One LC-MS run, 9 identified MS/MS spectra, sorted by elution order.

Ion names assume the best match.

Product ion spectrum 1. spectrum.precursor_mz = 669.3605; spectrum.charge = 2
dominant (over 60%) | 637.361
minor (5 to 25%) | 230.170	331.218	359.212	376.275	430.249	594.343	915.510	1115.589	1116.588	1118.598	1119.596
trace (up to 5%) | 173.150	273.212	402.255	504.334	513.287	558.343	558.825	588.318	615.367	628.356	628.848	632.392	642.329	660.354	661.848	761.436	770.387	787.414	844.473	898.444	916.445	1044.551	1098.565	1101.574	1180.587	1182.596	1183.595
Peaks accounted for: 637.36 [prec-CH4SO++], 230.17 [intact tag], 359.21 [b1], 376.28 [y1], 915.51 [y6-CH4SO], 331.22 [a1], 430.25 [b2], 632.39 [y3], 642.33 [b4-CH4SO], 844.47 [y5-CH4SO], 504.33 [y2], 761.44 [y4], 770.39 [b5-CH4SO], 513.29 [b3-CH4SO], 898.44 [b6-CH4SO], 402.26 [a2], 615.37 [y3-NH3], 660.35 [prec-H2O++]
Proposed peptide: [TMT6plex]-EAM[Oxidation]EQQK[TMT6plex]
Estimated confidence: near certain
PTMs: a TMT 6/10/11-plex tag on the N-terminus, oxidation on M3 and a TMT 6/10/11-plex tag on K7 | Formula: C50[13C]8H98N12[15N]2O19S | Explained intensity: 68% | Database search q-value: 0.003 | Order not fixed by the main ion series: none

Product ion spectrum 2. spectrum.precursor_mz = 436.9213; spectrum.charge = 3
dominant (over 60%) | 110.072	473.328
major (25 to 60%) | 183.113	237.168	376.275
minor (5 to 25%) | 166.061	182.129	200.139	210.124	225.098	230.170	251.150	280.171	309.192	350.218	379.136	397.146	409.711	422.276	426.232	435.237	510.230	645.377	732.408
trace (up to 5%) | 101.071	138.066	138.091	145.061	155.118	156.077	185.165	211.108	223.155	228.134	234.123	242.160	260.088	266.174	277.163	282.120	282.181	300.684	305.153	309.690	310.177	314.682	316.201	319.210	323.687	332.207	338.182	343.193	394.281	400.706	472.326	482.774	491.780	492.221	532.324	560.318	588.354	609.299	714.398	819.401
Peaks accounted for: 473.33 [y2], 110.07 [H immonium], 376.28 [y1], 237.17 [y2++], 309.19 [b3-H2O], 397.15 [int HSGD], 230.17 [intact tag], 422.28 [b4-H2O], 210.12 [b2-H2O], 732.41 [y5], 251.15 [int IH], 435.24 [y6++], 426.23 [y6-H2O++], 225.10 [int HS], 200.14 [a2], 280.17 [b5-H2O++], 350.22 [int VIH], 645.38 [y4], 409.71 [b8-H2O++], 323.69 [b6-H2O++], 223.16 [int IH-CO], 101.07 [a1], 314.68 [y4-NH3++], 560.32 [b5-NH3], 211.11 [b2-NH3], 819.40 [b8-NH3], 588.35 [y3], 482.77 [y7-H2O++], 145.06 [int SG], 282.12 [int HSG], 714.40 [y5-H2O], 491.78 [y7++], 338.18 [int IHS], 228.13 [b2], 310.18 [b3-NH3], 260.09 [int SGD]
Proposed peptide: QVVIHSGDPK[TMT6plex]
Estimated confidence: near certain
PTMs: a TMT 6/10/11-plex tag on K10 | Formula: C55[13C]4H98N15[15N]O17 | Explained intensity: 78% | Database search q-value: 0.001 | Order not fixed by the main ion series: Q1-V2

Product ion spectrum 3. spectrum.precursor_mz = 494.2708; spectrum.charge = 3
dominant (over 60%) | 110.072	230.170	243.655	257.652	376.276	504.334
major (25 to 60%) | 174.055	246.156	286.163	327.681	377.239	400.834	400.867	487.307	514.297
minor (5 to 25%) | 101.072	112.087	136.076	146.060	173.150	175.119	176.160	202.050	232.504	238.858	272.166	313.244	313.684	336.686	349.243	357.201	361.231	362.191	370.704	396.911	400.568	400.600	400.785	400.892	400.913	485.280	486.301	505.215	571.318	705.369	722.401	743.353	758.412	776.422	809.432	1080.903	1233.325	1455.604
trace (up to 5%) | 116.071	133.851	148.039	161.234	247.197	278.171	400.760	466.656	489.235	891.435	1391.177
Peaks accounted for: 257.65 [b2++], 230.17 [intact tag], 376.28 [y1], 110.07 [H immonium], 504.33 [y2], 286.16 [b3++], 377.24 [b1], 487.31 [y2-NH3], 514.30 [b2], 327.68 [b4-H2O++], 571.32 [b3], 349.24 [a1], 722.40 [y3], 486.30 [a2], 809.43 [y4], 336.69 [b4++], 705.37 [y3-NH3], 101.07 [Q immonium], 489.24 [b6++]
Proposed peptide: [TMT6plex]-FHGTSW[Dioxidation]QK[TMT6plex]
Estimated confidence: very likely
PTMs: a TMT 6/10/11-plex tag on the N-terminus, dioxidation on W6 and a TMT 6/10/11-plex tag on K8 | Formula: C62[13C]8H103N15[15N]2O18 | Explained intensity: 57% | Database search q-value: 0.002 | Order not fixed by the main ion series: none

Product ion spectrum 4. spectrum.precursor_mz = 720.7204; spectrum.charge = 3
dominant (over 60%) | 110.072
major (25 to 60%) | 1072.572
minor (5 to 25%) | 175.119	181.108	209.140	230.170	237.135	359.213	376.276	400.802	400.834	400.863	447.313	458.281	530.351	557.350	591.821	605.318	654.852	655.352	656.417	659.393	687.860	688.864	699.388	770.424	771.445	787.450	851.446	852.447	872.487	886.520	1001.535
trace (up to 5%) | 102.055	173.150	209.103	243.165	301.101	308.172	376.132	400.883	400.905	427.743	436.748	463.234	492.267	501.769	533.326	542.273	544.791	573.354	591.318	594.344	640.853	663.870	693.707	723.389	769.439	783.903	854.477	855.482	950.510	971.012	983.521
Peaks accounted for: 110.07 [H immonium], 1072.57 [b8], 787.45 [y5-CH4SO], 771.45 [b5], 230.17 [intact tag], 1001.54 [b7], 605.32 [b9++], 557.35 [b3], 659.39 [y4-CH4SO], 656.42 [b4], 530.35 [y3-CH4SO], 886.52 [y6-CH4SO], 447.31 [y2], 458.28 [b2], 376.28 [y1], 359.21 [b1], 872.49 [b6], 852.45 [y5 isotope], 655.35 [b10++ isotope], 209.14 [int HV-CO], 851.45 [y5], 237.14 [int HV], 181.11 [int AH-CO], 654.85 [b10++], 209.10 [int AH], 950.51 [y6], 983.52 [b7-H2O], 723.39 [y4], 594.34 [y3], 308.17 [int AHV], 102.06 [E immonium], 855.48 [b6-H2O isotope], 854.48 [b6-H2O]
Proposed peptide: [TMT6plex]-EVVVDTEAHVQEM[Oxidation]AK[TMT6plex] with an M+1 precursor
Estimated confidence: near certain
PTMs: a TMT 6/10/11-plex tag on the N-terminus, oxidation on M13 and a TMT 6/10/11-plex tag on K15 | Formula: C87[13C]8H157N21[15N]2O31S | Explained intensity: 76% | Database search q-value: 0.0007 | Order not fixed by the main ion series: none

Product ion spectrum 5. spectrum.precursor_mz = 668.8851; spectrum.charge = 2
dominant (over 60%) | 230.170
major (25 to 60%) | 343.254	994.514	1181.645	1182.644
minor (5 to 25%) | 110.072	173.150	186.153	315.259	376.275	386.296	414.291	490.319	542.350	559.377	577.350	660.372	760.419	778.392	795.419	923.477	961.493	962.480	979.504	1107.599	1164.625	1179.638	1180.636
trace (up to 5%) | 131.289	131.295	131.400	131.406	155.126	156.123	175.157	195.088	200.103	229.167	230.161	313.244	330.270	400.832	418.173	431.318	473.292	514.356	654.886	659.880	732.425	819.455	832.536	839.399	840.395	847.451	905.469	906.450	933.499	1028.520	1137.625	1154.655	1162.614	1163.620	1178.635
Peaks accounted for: 230.17 [intact tag], 343.25 [b1], 994.51 [y6], 315.26 [a1], 414.29 [b2], 778.39 [y4-NH3], 376.28 [y1], 577.35 [y3], 795.42 [y4], 542.35 [b3], 923.48 [y5], 490.32 [y2], 660.37 [prec-NH3++], 760.42 [b4], 961.49 [b6], 386.30 [a2], 732.43 [a4], 906.45 [y5-NH3], 847.45 [b5], 514.36 [a3], 819.46 [a5], 933.50 [a6], 659.88 [prec-H2O++], 905.47 [y5-H2O], 473.29 [y2-NH3], 418.17 [int AQW[Dioxidation]]
Proposed peptide: [TMT6plex]-LAQW[Dioxidation]SNK[TMT6plex]
Estimated confidence: very likely
PTMs: a TMT 6/10/11-plex tag on the N-terminus, dioxidation on W4 and a TMT 6/10/11-plex tag on K7 | Formula: C54[13C]8H99N13[15N]2O17 | Explained intensity: 59% | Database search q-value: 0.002 | Order not fixed by the main ion series: none

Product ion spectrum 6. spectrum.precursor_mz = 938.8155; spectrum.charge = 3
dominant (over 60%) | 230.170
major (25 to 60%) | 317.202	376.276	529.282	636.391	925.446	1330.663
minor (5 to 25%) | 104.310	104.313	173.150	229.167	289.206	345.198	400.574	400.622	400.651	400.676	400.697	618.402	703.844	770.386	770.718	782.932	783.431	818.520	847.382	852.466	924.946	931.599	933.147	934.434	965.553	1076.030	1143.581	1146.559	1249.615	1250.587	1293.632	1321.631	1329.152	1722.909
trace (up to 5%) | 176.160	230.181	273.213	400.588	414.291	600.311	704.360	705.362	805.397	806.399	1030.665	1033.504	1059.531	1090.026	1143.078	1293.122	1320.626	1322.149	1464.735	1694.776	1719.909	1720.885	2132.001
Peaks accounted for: 230.17 [intact tag], 636.39 [y3], 317.20 [b1], 376.28 [y1], 529.28 [b3], 925.45 [b14++ isotope], 965.55 [y6], 289.21 [a1], 1143.58 [y17++ isotope], 783.43 [y11++ isotope], 924.95 [b14++], 852.47 [y5], 934.43 [b6], 782.93 [y11++], 1033.50 [b7], 806.40 [b5 isotope], 1143.08 [y17++], 805.40 [b5]
Proposed peptide: [TMT6plex]-SPDFEEVTDRSQLDISEPYK[TMT6plex] with an M+1 precursor
Estimated confidence: near certain
PTMs: a TMT 6/10/11-plex tag on the N-terminus and a TMT 6/10/11-plex tag on K20 | Formula: C118[13C]8H195N27[15N]2O43 | Explained intensity: 52% | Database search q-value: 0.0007 | Order not fixed by the main ion series: P2-D3, F4-E5, T8-D9, R10-D14, S16-E17, P18-Y19

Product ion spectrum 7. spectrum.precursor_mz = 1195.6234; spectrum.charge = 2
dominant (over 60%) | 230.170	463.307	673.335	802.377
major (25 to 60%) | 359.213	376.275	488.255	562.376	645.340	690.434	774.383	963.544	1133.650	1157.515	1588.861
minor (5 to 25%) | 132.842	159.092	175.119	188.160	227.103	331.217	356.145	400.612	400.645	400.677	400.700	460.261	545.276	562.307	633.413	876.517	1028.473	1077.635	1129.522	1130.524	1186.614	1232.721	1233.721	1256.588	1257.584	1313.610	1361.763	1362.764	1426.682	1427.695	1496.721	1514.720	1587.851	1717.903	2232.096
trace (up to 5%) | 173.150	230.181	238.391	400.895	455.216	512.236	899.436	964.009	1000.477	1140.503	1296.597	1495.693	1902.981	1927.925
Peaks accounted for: 230.17 [intact tag], 802.38 [b5], 463.31 [y2], 673.34 [b4], 690.43 [y5], 1588.86 [y13 isotope], 376.28 [y1], 963.54 [y7], 359.21 [b1], 774.38 [a5], 1133.65 [y9], 1157.52 [b8], 562.38 [y3], 488.26 [b2], 645.34 [a4], 1427.70 [b11 isotope], 1186.61 [prec-NH3++], 876.52 [y6], 1313.61 [b10], 1587.85 [y13], 545.28 [b3], 331.22 [a1], 633.41 [y4], 1028.47 [b7], 1257.58 [b9 isotope], 460.26 [a2], 1426.68 [b11], 1256.59 [b9], 356.15 [int EPE], 1233.72 [y10 isotope], 227.10 [int EP], 1232.72 [y10], 159.09 [W immonium], 1130.52 [a8 isotope], 1362.76 [y11 isotope], 1129.52 [a8], 1361.76 [y11], 455.22 [int PEEV], 512.24 [int PEEVG], 1000.48 [a7], 899.44 [b6]
Proposed peptide: [TMT6plex]-EEGQEPEEVGISWGAVSK[TMT6plex] with an M+1 precursor
Estimated confidence: near certain
PTMs: a TMT 6/10/11-plex tag on the N-terminus and a TMT 6/10/11-plex tag on K18 | Formula: C99[13C]8H167N23[15N]2O36 | Explained intensity: 89% | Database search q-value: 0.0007 | Order not fixed by the main ion series: none

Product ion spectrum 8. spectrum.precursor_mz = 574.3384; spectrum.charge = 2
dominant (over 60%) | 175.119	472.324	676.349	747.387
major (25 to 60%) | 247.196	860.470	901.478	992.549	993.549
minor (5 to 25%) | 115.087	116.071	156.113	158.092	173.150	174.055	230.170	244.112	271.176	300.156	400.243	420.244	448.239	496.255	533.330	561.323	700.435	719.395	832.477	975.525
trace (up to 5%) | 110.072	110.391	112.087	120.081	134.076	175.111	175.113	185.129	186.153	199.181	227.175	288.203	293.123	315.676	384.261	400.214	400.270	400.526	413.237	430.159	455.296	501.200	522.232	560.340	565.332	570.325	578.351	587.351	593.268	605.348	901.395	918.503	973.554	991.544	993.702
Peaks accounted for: 175.12 [y1], 676.35 [b3], 472.32 [y4], 747.39 [b4], 860.47 [b5], 271.18 [y2-NH3], 448.24 [b1], 230.17 [intact tag], 832.48 [a5], 158.09 [y1-NH3], 420.24 [a1], 719.40 [a4], 533.33 [a2], 700.44 [y6], 561.32 [b2], 300.16 [int LDA], 112.09 [R-NH3 immonium], 587.35 [y5], 973.55 [b6], 288.20 [y2], 570.33 [y5-NH3], 199.18 [int LI-CO], 227.18 [int LI], 185.13 [int AL], 455.30 [y4-NH3], 384.26 [y3-NH3], 565.33 [prec-H2O++], 413.24 [int LDAL]
Proposed peptide: [TMT6plex]-W[Dioxidation]LDALIR
Estimated confidence: very likely
PTMs: a TMT 6/10/11-plex tag on the N-terminus and dioxidation on W1 | Formula: C50[13C]4H87N12[15N]O14 | Explained intensity: 68% | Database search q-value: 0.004 | Order not fixed by the main ion series: none

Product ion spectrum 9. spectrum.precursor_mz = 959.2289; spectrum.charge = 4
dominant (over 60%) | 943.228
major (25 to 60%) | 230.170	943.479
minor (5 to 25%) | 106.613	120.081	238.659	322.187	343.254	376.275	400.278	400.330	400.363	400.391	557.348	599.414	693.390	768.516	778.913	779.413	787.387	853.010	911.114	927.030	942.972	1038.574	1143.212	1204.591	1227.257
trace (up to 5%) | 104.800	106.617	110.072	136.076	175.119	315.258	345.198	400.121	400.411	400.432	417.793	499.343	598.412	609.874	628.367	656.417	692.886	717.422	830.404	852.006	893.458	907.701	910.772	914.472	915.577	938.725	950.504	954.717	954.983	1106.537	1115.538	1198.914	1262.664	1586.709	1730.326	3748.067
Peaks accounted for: 230.17 [intact tag], 779.41 [y9++ isotope], 376.28 [y1], 911.11 [y18+++ isotope], 343.25 [b1], 778.91 [y9++], 693.39 [y7++ isotope], 1038.57 [b7-CH4SO], 692.89 [y7++], 628.37 [y6++], 315.26 [a1], 136.08 [Y immonium], 910.77 [y18+++], 417.79 [y3++]
Proposed peptide: [TMT6plex]-LM[Oxidation]QQLQDLEEC[Carbamidomethyl]REELDGDEYEETK[TMT6plex]K[TMT6plex] with an M+2 precursor
Estimated confidence: very likely
PTMs: a TMT 6/10/11-plex tag on the N-terminus, oxidation on M2, carbamidomethylation on C11, a TMT 6/10/11-plex tag on K24 and a TMT 6/10/11-plex tag on K25 | Formula: C153[13C]12H266N37[15N]3O59S2 | Explained intensity: 25% | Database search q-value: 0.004 | Order not fixed by the main ion series: M2-D7, L8-D16, G17-D18, Y20-E22, T23-K24

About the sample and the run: The origin of the sample is Rattus norvegicus. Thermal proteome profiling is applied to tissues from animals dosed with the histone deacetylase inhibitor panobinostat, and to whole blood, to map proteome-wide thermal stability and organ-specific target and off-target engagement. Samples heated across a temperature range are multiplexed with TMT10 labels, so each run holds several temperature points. Enzymatic digestion was performed using trypsin. Instrument: Q Exactive, HCD.